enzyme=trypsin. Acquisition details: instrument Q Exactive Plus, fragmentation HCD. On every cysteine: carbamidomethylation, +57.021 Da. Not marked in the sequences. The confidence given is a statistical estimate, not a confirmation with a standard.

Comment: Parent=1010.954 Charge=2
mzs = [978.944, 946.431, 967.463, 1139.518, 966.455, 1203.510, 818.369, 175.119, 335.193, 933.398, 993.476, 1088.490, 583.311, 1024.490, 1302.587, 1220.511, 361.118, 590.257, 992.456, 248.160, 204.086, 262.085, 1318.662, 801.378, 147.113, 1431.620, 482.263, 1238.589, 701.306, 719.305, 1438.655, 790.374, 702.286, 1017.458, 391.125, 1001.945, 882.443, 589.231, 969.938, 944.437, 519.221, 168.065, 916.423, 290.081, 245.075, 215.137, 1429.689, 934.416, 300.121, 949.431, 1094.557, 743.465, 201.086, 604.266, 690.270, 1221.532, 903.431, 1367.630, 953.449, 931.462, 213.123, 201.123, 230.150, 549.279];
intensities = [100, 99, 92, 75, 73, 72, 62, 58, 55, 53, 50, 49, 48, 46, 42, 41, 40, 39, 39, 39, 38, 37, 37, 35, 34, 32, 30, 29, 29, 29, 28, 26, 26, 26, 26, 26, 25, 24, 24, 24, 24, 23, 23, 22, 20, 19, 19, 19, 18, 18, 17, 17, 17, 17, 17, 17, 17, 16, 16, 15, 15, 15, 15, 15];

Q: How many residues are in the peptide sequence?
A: It contains 18 residues.

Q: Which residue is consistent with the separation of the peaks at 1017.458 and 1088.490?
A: The gap amounts to 71.032; the matching residue is alanine (A) at residue mass 71.037.

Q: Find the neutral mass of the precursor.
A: 2019.893 Da, from (m/z − 1.00728) × 2.

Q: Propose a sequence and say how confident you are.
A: KTCEAEVDATDAM[Oxidation]TFSTK (0.90)

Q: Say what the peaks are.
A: y(1)+ at 147.11; b(2)-NH3+ at 213.12; b(2)+ at 230.15; y(2)+ at 248.16; y(3)+ at 335.19; internal CEA at 361.12; internal TCE at 391.13; y(4)+ at 482.26; b(4)+ at 519.22; y(5)+ at 583.31; b(5)+ at 590.26; b(6)-NH3+ at 702.29; b(6)+ at 719.31; a(7)+ at 790.37; y(7)+ at 801.38; b(7)+ at 818.37; y(8)+ at 916.42; b(8)+ at 933.40; prec-CH4SO++ at 978.94; prec-H2O++ at 1001.95; y(9)+ at 1017.46; y(10)-CH4SO+ at 1024.49; y(10)+ at 1088.49; y(11)-CH4SO+ at 1139.52; y(11)+ at 1203.51; b(11)+ at 1220.51; y(12)-CH4SO+ at 1238.59; y(12)+ at 1302.59; y(13)-CH4SO+ at 1367.63; y(13)+ at 1431.62